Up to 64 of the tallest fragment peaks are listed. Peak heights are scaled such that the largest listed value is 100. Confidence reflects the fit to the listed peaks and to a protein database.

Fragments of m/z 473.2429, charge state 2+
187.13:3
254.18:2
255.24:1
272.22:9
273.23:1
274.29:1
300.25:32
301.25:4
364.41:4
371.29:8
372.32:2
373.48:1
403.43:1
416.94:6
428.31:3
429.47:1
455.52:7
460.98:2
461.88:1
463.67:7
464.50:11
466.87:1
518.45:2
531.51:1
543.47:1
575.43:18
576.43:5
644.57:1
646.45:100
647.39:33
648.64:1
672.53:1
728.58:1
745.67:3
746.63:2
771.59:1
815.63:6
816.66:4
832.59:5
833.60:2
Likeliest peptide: LWAGDEVR, 99%
Modifications: none | Formula: C42H64N12O13 | Intensity explained: 82% | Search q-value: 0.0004
Ion assignments: 575.43 -> y5, 646.45 -> y6, 832.59 -> y7, 416.94 -> y7++, 300.25 -> b2, 371.29 -> b3, 428.31 -> b4, 815.63 -> y7-NH3, 272.22 -> a2, 464.50 -> parent-H2O++, 372.32 -> b3 13C, 576.43 -> y5 13C, 647.39 -> y6 13C, 816.66 -> y7-NH3 13C, 833.60 -> y7 13C

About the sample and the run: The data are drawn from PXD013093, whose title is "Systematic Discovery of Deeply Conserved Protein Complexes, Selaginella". The sample was prepared from Selaginella moellendorffii. Proteins were digested with trypsin. The mass spectrometer was Orbitrap Fusion Lumos. Low-resolution MS/MS; allow 0.5 m/z on fragment masses.